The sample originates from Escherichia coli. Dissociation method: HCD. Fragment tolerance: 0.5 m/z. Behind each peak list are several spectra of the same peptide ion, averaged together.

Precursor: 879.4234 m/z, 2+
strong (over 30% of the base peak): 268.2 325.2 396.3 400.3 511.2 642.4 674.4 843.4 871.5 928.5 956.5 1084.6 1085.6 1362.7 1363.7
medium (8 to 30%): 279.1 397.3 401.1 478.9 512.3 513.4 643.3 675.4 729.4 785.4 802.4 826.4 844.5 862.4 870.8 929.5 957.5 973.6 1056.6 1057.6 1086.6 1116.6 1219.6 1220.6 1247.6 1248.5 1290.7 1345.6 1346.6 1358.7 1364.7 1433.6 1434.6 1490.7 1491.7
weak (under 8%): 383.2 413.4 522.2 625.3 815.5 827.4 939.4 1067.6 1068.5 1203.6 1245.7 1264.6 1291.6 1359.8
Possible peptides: {"RQDIESNL(+6.02)QYDAGDK": "90%"}
Molecular formula: C66[13C]6H114N22O29; Monoisotopic mass: 1756.8323 Da; Bond coverage: 5 of 14
Peaks accounted for:
mz,ion
268.2,b2-NH3
383.2,b3-NH3
400.3,b3
401.1,b3+i
513.4,b4
625.3,b5-NH3
642.4,b5
643.3,b5+i
729.4,b6
815.5,a7
826.4,b7-NH3
827.4,b7-NH3+i
843.4,b7
844.5,b7+i
870.8,p-H2O(2+)
1116.6,y10
1245.7,y11
1358.7,y12
1359.8,y12+i